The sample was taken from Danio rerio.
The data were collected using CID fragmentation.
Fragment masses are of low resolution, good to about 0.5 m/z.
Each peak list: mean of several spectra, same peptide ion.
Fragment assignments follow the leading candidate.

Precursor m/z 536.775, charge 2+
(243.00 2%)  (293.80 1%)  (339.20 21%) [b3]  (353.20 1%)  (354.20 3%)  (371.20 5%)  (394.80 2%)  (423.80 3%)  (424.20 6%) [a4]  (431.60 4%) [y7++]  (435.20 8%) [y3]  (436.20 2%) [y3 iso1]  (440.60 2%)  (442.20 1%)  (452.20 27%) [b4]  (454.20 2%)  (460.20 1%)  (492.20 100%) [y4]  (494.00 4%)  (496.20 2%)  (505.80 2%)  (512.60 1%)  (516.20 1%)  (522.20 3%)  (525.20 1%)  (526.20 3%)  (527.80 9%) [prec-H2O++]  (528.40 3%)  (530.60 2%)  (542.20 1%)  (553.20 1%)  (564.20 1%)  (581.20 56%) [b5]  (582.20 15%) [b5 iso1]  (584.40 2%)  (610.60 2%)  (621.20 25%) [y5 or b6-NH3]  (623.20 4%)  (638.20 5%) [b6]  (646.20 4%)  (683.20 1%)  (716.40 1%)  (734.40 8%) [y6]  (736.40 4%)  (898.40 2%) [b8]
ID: Q(-17.03)VQLEGPYR
Assignment confidence: 99%
PTMs: cyclisation to pyroglutamate on Q1; Monoisotopic mass: 1071.5349 Da; Matched intensity: 81%; Bonds covered: 6 of 8; Order taken from the database: Q1-V2, P7-Y8